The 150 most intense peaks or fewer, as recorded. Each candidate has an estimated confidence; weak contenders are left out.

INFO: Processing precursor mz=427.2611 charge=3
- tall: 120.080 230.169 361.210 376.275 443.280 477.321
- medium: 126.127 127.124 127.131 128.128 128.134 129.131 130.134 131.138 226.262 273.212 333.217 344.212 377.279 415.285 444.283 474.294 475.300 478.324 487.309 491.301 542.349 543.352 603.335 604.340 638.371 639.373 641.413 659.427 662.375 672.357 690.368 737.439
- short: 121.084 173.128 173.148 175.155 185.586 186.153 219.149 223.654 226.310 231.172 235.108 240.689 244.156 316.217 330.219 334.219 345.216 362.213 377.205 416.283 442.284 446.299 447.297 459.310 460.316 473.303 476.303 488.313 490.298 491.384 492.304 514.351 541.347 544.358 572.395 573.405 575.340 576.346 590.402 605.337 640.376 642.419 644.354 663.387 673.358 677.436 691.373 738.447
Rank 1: [TMT6plex]-MIESLTK[TMT6plex] (prob. 99%)
Modifications: a TMT 6/10/11-plex tag on the N-terminus and a TMT 6/10/11-plex tag on K7; Elemental formula: C51[13C]8H104N10[15N]2O16S; Explained intensity: 58%; Source protein: RuvB-like 2 (RUVBL2, Q9Y230); Species: Homo sapiens; Neutral mass: 1278.761 Da; Order not shown by the fragments: none
Fragment ions: [(376.275, "y1"), (477.321, "y2"), (590.402, "y3"), (677.436, "y4"), (361.210, "b1"), (474.294, "b2"), (603.335, "b3"), (690.368, "b4"), (459.310, "y2-H2O"), (572.395, "y3-H2O"), (659.427, "y4-H2O"), (330.219, "y4-H2O++"), (672.357, "b4-H2O"), (333.217, "a1"), (446.299, "a2"), (575.340, "a3"), (662.375, "a4"), (230.169, "tag ion"), (126.127, "reporter"), (127.124, "reporter"), (127.131, "reporter"), (128.128, "reporter"), (128.134, "reporter"), (129.131, "reporter"), (130.134, "reporter"), (131.138, "reporter"), (231.172, "tag ion isotope"), (334.219, "a1 isotope"), (362.213, "b1 isotope"), (377.279, "y1 isotope"), (475.300, "b2 isotope"), (476.303, "b2 2nd isotope"), (478.324, "y2 isotope"), (576.346, "a3 isotope"), (604.340, "b3 isotope"), (673.358, "b4-H2O isotope"), (691.373, "b4 isotope")]

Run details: The biological source of the sample is Homo sapiens. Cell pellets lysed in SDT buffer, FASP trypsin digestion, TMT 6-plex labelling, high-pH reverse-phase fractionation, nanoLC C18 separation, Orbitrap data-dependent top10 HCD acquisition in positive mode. Experimental condition: strain: SaOS-2; material: osteosarcoma cells; tmt mix: MST4 overexpression and empty vector control, three replicates each. Protease for the digest: trypsin. Which instrument and fragmentation? Orbitrap Fusion and HCD.